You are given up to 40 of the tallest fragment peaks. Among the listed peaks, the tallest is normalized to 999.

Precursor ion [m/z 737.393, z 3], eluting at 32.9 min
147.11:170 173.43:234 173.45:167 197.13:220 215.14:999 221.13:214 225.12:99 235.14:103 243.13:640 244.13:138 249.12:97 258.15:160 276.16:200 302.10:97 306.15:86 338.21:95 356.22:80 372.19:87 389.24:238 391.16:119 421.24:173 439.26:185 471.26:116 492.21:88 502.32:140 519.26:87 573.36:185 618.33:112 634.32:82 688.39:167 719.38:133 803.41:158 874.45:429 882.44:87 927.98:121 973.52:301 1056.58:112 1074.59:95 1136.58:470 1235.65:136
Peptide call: ELITFGADKVYVADDALLEK, 99%
PTMs: none; Monoisotopic mass: 2209.1518 Da; Bond coverage: 13 of 19; Taxon: Clostridioides difficile; Order not shown by the fragments: E1-L2, T4-K9
Annotated peaks:
147.11 170 y1
173.43 234 ?
173.45 167 ?
197.13 220 ?
215.14 999 a2
221.13 214 int. TF-CO
225.12 99 b2-H2O
235.14 103 ?
243.13 640 b2
244.13 138 int. DK
249.12 97 int. TF
258.15 160 y2-H2O
276.16 200 y2
302.10 97 int. ADD
306.15 86 int. TFG
338.21 95 b3-H2O
356.22 80 b3
372.19 87 int. GADK
389.24 238 y3
391.16 119 int. FGAD
421.24 173 ?
439.26 185 b4-H2O
471.26 116 ?
492.21 88 ?
502.32 140 y4
519.26 87 ?
573.36 185 y5
618.33 112 y11^2+
634.32 82 ?
688.39 167 y6
719.38 133 ?
803.41 158 y7
874.45 429 y8
882.44 87 ?
927.98 121 y17^2+
973.52 301 y9
1056.58 112 b10-H2O
1074.59 95 b10
1136.58 470 y10
1235.65 136 y11

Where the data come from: Taxonomy: Clostridioides difficile 630. Sample details: strain: 630; material: cell lysate; extract: RNA-bait pull-down eluate (streptavidin beads). Digested with trypsin. Instrument used: Orbitrap Fusion. Fragmentation used: HCD.